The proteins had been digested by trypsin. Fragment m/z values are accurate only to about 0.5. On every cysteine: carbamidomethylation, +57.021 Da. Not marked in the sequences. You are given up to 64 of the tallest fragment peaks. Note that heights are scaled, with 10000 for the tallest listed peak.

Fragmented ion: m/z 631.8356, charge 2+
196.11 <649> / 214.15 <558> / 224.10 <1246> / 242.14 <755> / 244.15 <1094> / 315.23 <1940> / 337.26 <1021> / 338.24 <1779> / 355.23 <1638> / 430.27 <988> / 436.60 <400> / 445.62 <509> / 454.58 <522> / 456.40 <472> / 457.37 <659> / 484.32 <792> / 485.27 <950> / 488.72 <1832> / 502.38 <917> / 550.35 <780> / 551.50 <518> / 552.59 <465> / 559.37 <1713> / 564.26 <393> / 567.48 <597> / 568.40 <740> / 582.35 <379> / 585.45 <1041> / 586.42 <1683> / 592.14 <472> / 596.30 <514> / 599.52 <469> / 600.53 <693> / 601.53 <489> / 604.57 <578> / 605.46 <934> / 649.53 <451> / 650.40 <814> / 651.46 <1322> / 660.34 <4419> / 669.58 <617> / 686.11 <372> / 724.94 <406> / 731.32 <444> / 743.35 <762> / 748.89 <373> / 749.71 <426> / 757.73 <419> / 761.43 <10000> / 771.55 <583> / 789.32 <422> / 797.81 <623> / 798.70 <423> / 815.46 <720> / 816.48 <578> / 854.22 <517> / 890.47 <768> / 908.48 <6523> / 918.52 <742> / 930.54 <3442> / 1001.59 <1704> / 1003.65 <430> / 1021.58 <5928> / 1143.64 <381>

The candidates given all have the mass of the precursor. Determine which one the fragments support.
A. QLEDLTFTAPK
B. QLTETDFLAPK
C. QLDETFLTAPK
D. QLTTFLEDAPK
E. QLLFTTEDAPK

Answer: E (QLLFTTEDAPK).

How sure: firm
Assigned peaks:
- y7, 761.43
- y8, 908.48
- y9, 1021.58
- y6, 660.34
- b8-H2O, 930.54
- y3, 315.23
- b3-NH3, 338.24
- y5, 559.37
- b9-H2O, 1001.59
- b5-NH3, 586.42
- b3, 355.23
- b2-H2O, 224.10
- y2, 244.15
- b5-H2O, 585.45
- b3-H2O, 337.26
- y4, 430.27
- b4-NH3, 485.27
- b4, 502.38
- b4-H2O, 484.32
- y8-H2O, 890.47
- y7-H2O, 743.35
- b2, 242.14
- b7-H2O, 815.46
- a2, 214.15